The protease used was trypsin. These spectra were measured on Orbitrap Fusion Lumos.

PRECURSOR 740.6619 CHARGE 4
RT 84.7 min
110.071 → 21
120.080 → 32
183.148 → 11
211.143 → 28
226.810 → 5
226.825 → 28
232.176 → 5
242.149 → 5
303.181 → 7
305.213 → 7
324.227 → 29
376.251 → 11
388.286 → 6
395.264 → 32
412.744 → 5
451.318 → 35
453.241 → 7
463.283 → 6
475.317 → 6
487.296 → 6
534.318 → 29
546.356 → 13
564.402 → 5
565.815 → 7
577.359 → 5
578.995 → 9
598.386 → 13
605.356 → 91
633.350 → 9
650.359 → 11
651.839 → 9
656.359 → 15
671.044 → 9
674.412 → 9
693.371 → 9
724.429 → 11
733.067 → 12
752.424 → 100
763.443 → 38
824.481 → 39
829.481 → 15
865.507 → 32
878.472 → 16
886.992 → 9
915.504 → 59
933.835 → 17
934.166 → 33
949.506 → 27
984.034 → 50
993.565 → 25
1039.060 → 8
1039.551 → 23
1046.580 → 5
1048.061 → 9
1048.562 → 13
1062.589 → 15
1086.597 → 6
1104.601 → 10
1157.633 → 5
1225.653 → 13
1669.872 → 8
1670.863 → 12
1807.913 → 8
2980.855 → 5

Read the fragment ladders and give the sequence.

The precursor sits at m/z 740.6619 with charge 4+, so the neutral mass is 2958.618 Da.

y ladder from the C-terminus, baseline water + proton = 19.018:
y(n) 487.296: +468.278 = unidentified residues
y(n) 650.359: +163.063 = Y
y(n) 763.443: +113.084 = L/I
y(n) 878.472: +115.029 = D
y(n) 949.506: +71.034 = A
y(n) 1062.589: +113.083 = L/I
y(n) 1225.653: +163.064 = Y
Subtracting the last y ion from MH+: 1733.97 = unidentified residues

The b ions, taken from the N-terminus, build up from a proton (1.007):
b1 376.251: +375.244 = A with the terminal +304.21
b2 463.283: +87.032 = S
b3 534.318: +71.035 = A
b4 605.356: +71.038 = A
b5 752.424: +147.068 = F
b6 865.507: +113.083 = L/I
b7 993.565: +128.058 = Q

Between the cleavages of b 993.565 and y 1225.653, by the precursor mass: 741.42 = unidentified residues

Putting the steps together: (tmtpro)-ASAAFLQ[741.42]YLADLY[468.278]. This is not a full sequence. I and L are not distinguished.

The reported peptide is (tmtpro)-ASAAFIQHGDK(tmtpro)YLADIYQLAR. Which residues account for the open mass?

- HGDK(tmtpro): calculated 741.409, observed 741.42
- QLAR: calculated 468.281, observed 468.278
The peptide's calculated mass is 2958.621 Da.

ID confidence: 0.99
Annotated peaks: 110.071 (immonium H), 120.080 (immonium F), 242.149 (IQ internal), 305.213 (tag ion), 376.251 (b1), 463.283 (b2), 487.296 (y4), 534.318 (b3), 565.815 (b8 2+), 577.359 (a4), 578.995 (b11 3+), 605.356 (b4), 633.350 (b12 3+), 650.359 (y5), 651.839 (b10 2+), 656.359 (y14 3+), 671.044 (b13 3+), 724.429 (a5), 733.067 (b15 3+), 752.424 (b5), 763.443 (y6), 824.481 (DK(tmtpro)YL internal), 829.481 (y11 2+), 865.507 (b6), 878.472 (y7), 886.992 (y12 2+), 915.504 (y13 2+), 949.506 (y8), 984.034 (y14 2+), 993.565 (b7), 1039.060 (y15-H2O 2+), 1039.551 (y15-NH3 2+), 1048.061 (y15 2+), 1048.562 (y15 2+ iso1), 1062.589 (y9), 1104.601 (y16 2+), 1225.653 (y10)